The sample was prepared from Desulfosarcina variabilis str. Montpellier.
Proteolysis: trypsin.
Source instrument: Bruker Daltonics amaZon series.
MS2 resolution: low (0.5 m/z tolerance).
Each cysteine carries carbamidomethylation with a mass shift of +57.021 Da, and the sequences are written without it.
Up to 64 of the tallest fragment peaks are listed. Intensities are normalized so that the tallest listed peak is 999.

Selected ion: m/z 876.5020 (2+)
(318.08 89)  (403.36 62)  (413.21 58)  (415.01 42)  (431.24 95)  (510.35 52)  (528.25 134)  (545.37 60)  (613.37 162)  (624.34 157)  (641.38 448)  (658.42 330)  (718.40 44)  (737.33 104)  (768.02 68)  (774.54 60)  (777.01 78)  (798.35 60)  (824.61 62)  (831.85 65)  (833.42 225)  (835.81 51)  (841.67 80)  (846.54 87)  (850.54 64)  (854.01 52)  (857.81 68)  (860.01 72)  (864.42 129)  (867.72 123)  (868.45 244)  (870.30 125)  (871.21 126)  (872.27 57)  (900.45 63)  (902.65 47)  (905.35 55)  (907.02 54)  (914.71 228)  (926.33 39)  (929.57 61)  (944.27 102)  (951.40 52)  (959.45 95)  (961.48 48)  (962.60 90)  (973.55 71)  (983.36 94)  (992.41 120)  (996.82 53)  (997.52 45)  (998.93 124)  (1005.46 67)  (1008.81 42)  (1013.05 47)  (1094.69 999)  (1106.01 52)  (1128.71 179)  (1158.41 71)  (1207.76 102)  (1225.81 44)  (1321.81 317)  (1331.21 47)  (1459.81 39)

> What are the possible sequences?
FGLINLPFLINSFEK (0.99)

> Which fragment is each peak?
318.08 = b3, 403.36 = a4, 413.21 = b4-18, 431.24 = b4, 510.35 = y4, 528.25 = b5-17, 545.37 = b5, 624.34 = y5, 641.38 = b6-17, 658.42 = b6, 737.33 = y6, 774.54 = y13^2, 833.42 = y7-17, 850.54 = y7, 867.72 = p-18^2, 868.45 = p-17^2, 902.65 = b8, 1094.69 = y9, 1128.71 = b10, 1207.76 = y10, 1225.81 = b11-17, 1321.81 = y11, 1459.81 = b13-17

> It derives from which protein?
C4-dicarboxylate ABC transporter substrate-binding protein (DSCO28_61350, A0A5K7ZZ63, Desulfosarcina ovata), residues 150 to 164.

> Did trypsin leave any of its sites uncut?
None were missed.

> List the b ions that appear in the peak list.
b3, b4, b5, b6, b8 and b10.